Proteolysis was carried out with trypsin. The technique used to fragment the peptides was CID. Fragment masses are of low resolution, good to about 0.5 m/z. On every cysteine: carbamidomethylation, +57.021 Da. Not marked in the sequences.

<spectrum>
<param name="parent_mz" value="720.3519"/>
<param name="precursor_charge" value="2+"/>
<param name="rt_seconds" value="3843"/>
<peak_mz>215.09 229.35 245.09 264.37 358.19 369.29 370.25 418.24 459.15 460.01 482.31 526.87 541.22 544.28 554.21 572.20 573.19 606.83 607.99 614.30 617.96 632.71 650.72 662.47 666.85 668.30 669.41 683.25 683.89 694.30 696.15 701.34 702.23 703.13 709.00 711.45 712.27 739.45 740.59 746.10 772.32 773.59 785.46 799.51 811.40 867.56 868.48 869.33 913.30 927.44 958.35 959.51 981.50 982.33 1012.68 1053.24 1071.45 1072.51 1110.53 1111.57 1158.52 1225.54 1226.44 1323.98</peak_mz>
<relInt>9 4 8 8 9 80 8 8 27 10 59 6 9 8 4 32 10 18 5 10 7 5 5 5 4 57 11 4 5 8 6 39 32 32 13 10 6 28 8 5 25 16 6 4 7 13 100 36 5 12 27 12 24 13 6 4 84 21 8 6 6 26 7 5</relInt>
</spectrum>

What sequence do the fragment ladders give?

A neutral mass of 1438.689 Da follows from the precursor at m/z 720.3519 with charge 2+.

The y series is read from the C-terminus and starts from water plus a proton (19.018):
y? 369.29: +350.27 = residues not identified by this step
y? 482.31: +113.02 = L/I
y? 668.30: +185.99 = W
y? 739.45: +71.15 = A
y? 868.48: +129.03 = E
y? 981.50: +113.02 = L/I
y? 1110.53: +129.03 = E
y? 1225.54: +115.01 = D
From the final y ion to the whole peptide (MH+): 214.16 = tentatively D + V, or L/I + T, order unknown

b ladder, read from the N-terminal end, beginning with a proton (1.007):
b2 215.09: +214.08 = tentatively D + V, or L/I + T, order unknown
b4 459.15: +244.06 = tentatively D + E, or F + P, or L/I + M, or M(+15.99) + P, order unknown
b5 572.20: +113.05 = L/I
b6 701.34: +129.14 = E
b7 772.32: +70.98 = A
b8 958.35: +186.03 = W
b9 1071.45: +113.10 = L/I
b10 1158.52: +87.07 = S
MH+ less water exceeds the last b ion by 263.17, corresponding to residues not identified by this step

What the steps support is <214.08>DELEAWLS<263.17>; they leave the rest open. L stands for leucine or isoleucine, which have the same mass.

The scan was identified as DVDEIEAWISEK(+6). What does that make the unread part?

DV accounts for the 214.08 gap (calc. 214.095).
EK(+6) accounts for the 263.17 gap (calc. 263.158).
Peptide mass: 1438.692 Da (calculated).

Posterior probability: 99%
Assignments:
| m/z | ion |
|---|---|
| 215.09 | b2 |
| 369.29 | y3 |
| 459.15 | b4 |
| 460.01 | b4 iso1 |
| 482.31 | y4 |
| 544.28 | a5 |
| 554.21 | b5-H2O |
| 572.20 | b5 |
| 573.19 | b5 iso1 |
| 668.30 | y5 |
| 669.41 | y5 iso1 |
| 683.25 | b6-H2O |
| 701.34 | b6 |
| 711.45 | parent-H2O²⁺ |
| 739.45 | y6 |
| 740.59 | y6 iso1 |
| 772.32 | b7 |
| 868.48 | y7 |
| 869.33 | y7 iso1 |
| 958.35 | b8 |
| 959.51 | b8 iso1 |
| 981.50 | y8 |
| 982.33 | y8 iso1 |
| 1071.45 | b9 |
| 1072.51 | b9 iso1 |
| 1110.53 | y9 |
| 1111.57 | y9 iso1 |
| 1158.52 | b10 |
| 1225.54 | y10 |
| 1226.44 | y10 iso1 |